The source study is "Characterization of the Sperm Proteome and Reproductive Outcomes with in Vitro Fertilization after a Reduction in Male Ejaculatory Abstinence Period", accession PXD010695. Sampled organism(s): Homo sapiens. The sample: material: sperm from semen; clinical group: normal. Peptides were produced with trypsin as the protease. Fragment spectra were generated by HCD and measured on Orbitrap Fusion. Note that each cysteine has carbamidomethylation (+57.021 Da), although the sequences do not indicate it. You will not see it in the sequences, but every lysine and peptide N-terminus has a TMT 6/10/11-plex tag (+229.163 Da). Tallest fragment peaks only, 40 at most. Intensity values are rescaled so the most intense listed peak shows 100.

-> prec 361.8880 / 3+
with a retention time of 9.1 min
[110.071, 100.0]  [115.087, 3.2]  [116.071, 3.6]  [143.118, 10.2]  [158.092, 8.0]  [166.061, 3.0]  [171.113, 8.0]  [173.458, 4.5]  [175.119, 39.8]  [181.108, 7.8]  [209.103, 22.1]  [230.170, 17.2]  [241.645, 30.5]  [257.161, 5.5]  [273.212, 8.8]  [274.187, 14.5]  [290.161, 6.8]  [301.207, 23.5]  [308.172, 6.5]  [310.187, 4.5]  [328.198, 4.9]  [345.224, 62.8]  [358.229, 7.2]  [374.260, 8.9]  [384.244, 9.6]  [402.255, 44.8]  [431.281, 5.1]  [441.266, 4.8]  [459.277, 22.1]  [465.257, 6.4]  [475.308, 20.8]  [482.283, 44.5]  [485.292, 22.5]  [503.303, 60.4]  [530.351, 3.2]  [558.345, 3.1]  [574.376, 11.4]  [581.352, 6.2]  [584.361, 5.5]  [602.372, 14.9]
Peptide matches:
  ATTVHAVR: 0.99
Mass error: +2.1 ppm
Matched intensity: 90%
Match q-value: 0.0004
Explained peaks:
[110.071, 100.0](Imm-H)  [115.087, 3.2](unassigned)  [116.071, 3.6](unassigned)  [143.118, 10.2](internal-AV-CO)  [158.092, 8.0](y(1)-NH3)  [166.061, 3.0](unassigned)  [171.113, 8.0](internal-AV)  [173.458, 4.5](unassigned)  [175.119, 39.8](y(1))  [181.108, 7.8](internal-HA-CO)  [209.103, 22.1](internal-HA)  [230.170, 17.2](whole tag)  [241.645, 30.5](y(4)²⁺)  [257.161, 5.5](y(2)-NH3)  [273.212, 8.8](a(1))  [274.187, 14.5](y(2))  [290.161, 6.8](unassigned)  [301.207, 23.5](b(1))  [308.172, 6.5](internal-VHA)  [310.187, 4.5](unassigned)  [328.198, 4.9](y(3)-NH3)  [345.224, 62.8](y(3))  [358.229, 7.2](unassigned)  [374.260, 8.9](a(2))  [384.244, 9.6](b(2)-H2O)  [402.255, 44.8](b(2))  [431.281, 5.1](unassigned)  [441.266, 4.8](unassigned)  [459.277, 22.1](unassigned)  [465.257, 6.4](y(4)-NH3)  [475.308, 20.8](a(3))  [482.283, 44.5](y(4))  [485.292, 22.5](b(3)-H2O)  [503.303, 60.4](b(3))  [530.351, 3.2](unassigned)  [558.345, 3.1](unassigned)  [574.376, 11.4](a(4))  [581.352, 6.2](y(5))  [584.361, 5.5](b(4)-H2O)  [602.372, 14.9](b(4))